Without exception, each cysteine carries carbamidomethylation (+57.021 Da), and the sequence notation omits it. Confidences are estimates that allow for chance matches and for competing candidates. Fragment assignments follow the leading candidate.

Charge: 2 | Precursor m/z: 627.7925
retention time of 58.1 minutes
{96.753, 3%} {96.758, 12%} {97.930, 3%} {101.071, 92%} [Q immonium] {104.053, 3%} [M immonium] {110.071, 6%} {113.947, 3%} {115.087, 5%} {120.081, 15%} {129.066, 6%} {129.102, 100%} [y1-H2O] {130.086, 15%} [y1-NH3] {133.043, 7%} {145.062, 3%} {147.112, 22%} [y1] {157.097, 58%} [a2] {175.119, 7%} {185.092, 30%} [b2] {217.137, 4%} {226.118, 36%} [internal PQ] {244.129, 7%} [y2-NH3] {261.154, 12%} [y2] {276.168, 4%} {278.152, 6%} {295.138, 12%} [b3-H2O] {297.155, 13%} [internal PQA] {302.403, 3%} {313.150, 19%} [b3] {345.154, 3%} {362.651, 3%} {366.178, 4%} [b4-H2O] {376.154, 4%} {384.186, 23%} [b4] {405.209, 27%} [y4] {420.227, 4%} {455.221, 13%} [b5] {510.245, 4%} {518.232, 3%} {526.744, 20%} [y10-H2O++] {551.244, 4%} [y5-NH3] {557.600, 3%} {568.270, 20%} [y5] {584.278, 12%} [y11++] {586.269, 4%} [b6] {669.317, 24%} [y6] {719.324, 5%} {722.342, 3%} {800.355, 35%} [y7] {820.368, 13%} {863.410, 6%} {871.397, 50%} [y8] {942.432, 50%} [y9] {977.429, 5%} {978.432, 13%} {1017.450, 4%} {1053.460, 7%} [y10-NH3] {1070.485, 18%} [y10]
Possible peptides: {"SPQAAMTYGSNK": "99%"}
Mods: none
Formula: C52H83N15O19S
Bond coverage: 10 of 11
From protein: MI domain-containing protein (TRIADDRAFT_64126, B3S3I2)
Location: 47-58
Precursor neutral mass: 1253.570 Da
Order not fixed by the main ion series: G9-S10

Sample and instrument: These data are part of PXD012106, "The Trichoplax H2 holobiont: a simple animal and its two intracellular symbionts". The sample was obtained from Trichoplax sp. H2. Recorded for this sample: material: whole animals. Proteolysis: trypsin. Acquisition: HCD on Q Exactive.